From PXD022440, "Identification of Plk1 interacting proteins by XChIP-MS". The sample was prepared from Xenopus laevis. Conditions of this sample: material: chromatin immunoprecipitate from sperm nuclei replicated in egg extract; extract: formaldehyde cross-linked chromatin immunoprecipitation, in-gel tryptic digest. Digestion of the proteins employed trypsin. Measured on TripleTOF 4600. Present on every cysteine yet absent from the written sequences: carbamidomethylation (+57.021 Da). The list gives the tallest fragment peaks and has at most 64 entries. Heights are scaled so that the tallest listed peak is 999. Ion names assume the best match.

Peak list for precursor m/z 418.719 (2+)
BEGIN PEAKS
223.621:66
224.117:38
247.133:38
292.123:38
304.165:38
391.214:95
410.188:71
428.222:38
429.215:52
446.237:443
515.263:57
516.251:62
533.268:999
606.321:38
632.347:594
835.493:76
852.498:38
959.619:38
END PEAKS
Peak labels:
y4: 446.24
y4^2: 223.62
y5: 533.27
y6: 632.35
b3: 304.17
y4-H2O: 428.22
y4-NH3: 429.22
y5-H2O: 515.26
y5-NH3: 516.25
Ranking:
#1 GFVSPSSR, probability 90%
Chemical formula: C36H57N11O12; Calculated monoisotopic mass: 835.4188 Da; Intensity explained: 83%; Source protein: Replication timing regulatory factor 1 S homeolog (rif1.S, I6N3H5); Residues: 2110-2117; Organism: Xenopus laevis; Residues whose order the peaks leave open: G1-F2, P5-R8